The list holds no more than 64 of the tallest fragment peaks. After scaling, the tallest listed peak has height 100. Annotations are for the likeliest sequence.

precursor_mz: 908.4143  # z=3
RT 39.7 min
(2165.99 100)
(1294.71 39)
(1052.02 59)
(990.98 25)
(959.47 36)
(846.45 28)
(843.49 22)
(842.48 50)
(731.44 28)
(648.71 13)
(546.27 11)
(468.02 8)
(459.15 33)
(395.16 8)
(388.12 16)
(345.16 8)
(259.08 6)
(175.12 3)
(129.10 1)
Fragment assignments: 2165.99 y18 | 459.15 b4 | 731.44 y6 | 846.45 y7 | 990.98 y16^2 | 388.12 b3 | 395.16 b4-64 | 259.08 b2 | 129.10 y1-18
What it could be:
  [Gln->pyro-Glu]-QM[Oxidation]EAVGQPFDREDM[Oxidation]LDDVRETVK	90%
Chemical formula: C113H179N31O43S2
Intensity explained: 50%
Bond coverage: 7 of 22
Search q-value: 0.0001
Neutral mass: 2722.221 Da

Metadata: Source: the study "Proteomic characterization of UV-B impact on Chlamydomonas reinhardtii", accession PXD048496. The sample comes from Chlamydomonas reinhardtii. The sample: material: cells, membrane-enriched pellet; treatment: control (UV-B blocked); time: 16 h; medium: High Salt Medium. The proteins underwent trypsin digestion. Measured on Q Exactive HF.